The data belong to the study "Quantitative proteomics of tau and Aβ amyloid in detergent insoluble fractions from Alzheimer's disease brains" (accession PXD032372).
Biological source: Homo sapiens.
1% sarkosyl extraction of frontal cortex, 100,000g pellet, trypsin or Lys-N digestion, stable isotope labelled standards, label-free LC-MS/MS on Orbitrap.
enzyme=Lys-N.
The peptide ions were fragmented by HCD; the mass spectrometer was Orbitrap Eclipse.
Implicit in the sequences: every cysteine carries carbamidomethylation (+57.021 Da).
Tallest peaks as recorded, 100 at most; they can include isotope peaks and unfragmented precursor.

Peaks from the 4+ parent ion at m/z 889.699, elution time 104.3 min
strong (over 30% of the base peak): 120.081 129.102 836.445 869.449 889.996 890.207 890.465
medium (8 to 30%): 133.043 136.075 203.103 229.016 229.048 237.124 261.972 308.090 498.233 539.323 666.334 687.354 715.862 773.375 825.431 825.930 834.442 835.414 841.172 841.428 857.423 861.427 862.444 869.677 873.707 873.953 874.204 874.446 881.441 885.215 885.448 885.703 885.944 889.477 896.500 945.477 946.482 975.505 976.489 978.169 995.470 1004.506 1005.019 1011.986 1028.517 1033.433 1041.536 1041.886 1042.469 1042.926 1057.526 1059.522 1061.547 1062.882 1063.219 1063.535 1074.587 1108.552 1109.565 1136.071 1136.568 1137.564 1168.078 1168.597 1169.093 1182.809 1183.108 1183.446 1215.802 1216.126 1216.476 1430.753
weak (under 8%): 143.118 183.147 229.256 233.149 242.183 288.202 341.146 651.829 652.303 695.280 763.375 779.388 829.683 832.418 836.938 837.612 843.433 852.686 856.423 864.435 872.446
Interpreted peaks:
ion	m/z
y2+	233.149
y7+	832.418
y21++	1168.078
b2+	242.183
b7+	864.435
b8+	995.470
b8++	498.233
b9+	1108.552
b16++	881.441
b26+++	975.505
b28+++	1062.882
y21-CH4SO++	1136.071
b16-H2O++	872.446
parent-H2O++++	885.215
parent-NH3++++	885.448
Imm-F	120.081
Imm-Y	136.075
parent-NH3++++ isotope	885.703
b28+++ isotope	1063.219
b9+ isotope	1109.565
y21-CH4SO++ isotope	1136.568
Best hit: KLAM[+15.9949]QEFMILPVGAESFRDAM[+15.9949]RLGAEVYHTL
Assignment confidence: 80%
Alternatives: KLAMQEFM[+15.9949]ILPVGAESFRDAM[+15.9949]RLGAEVYHTL - 10%
Localization is not certain.
Protein match: Gamma-enolase (ENO2, P09104)
Species: Homo sapiens
Precursor neutral mass: 3554.767 Da